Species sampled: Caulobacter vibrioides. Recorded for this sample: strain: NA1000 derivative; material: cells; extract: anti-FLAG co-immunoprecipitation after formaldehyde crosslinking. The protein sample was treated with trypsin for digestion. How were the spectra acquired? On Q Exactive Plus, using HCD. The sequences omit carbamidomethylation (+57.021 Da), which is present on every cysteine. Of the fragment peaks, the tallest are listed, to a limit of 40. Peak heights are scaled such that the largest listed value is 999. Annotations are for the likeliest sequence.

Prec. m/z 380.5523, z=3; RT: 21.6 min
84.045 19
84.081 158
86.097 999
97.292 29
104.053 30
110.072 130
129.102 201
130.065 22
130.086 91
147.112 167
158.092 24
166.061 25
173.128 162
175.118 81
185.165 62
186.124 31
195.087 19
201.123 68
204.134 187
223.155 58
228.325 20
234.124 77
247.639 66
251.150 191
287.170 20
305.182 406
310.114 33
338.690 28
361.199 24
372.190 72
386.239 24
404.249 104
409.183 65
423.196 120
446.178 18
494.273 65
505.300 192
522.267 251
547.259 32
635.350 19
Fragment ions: 84.08 -> imm. K-NH3, 86.10 -> imm. L/I, 110.07 -> imm. H, 129.10 -> y1-H2O, 130.09 -> y1-NH3, 147.11 -> y1, 173.13 -> int(TV-CO), 186.12 -> y2-H2O, 195.09 -> int(HG), 201.12 -> int(TV), 204.13 -> y2, 223.16 -> a2, 251.15 -> b2, 287.17 -> y3-H2O, 305.18 -> y3, 310.11 -> int(HGD), 386.24 -> y4-H2O, 404.25 -> y4, 409.18 -> int(HGDV), 423.20 -> b4, 494.27 -> a5, 505.30 -> y5, 522.27 -> b5, 635.35 -> b6
Candidates, best first:
  LHGDVLTVTGK - 0.99
Mods: none | Calculated mass: 1138.6346 Da | Mass error: +0.4 ppm | Backbone bonds with an ion: 8 of 10 | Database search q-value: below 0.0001 | From protein: D-xylonate dehydratase (xylD, Q9A9Z2) | Position in protein: 346-356 | Measured neutral mass: 1138.635 Da